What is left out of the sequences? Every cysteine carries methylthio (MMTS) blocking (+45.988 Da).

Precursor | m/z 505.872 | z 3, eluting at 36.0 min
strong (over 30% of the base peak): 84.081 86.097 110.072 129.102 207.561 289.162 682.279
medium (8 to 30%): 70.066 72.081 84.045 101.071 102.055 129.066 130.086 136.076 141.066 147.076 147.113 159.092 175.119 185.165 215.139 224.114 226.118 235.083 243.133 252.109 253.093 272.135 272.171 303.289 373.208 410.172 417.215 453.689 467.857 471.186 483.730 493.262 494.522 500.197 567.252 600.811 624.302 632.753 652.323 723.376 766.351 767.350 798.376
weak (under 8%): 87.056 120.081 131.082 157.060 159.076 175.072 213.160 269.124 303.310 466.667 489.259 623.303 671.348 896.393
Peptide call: NHDGWSHDYDNR
Posterior probability: 0.99
Calculated mass: 1514.5923 Da | Intensity explained: 37% | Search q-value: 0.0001 | Species: Mus musculus
Labelled peaks: 87.06 a1; 110.07 immonium H; 136.08 immonium Y; 159.09 immonium W; 175.12 y1; 224.11 a2; 235.08 b2-NH3; 252.11 b2; 272.14 y2-NH3; 289.16 y2; 410.17 y6++; 453.69 y7++; 466.67 b8-NH3++; 467.86 y11+++; 500.20 precursor-NH3+++; 567.25 y4; 632.75 y10++; 682.28 y5

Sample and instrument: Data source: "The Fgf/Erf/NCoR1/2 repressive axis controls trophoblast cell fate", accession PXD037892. Source species: Mus musculus. Sample details: strain: TSGFP trophoblast stem cell line; material: trophoblast stem cells; genotype: Tbl1x-3xFlag overexpression; treatment: PD0325901; dose: 3 µM; extract: anti-FLAG co-immunoprecipitation of nuclear extract, on-bead digest; method: Q Exactive HF. Proteolysis was carried out with trypsin. Precursors were fragmented using HCD.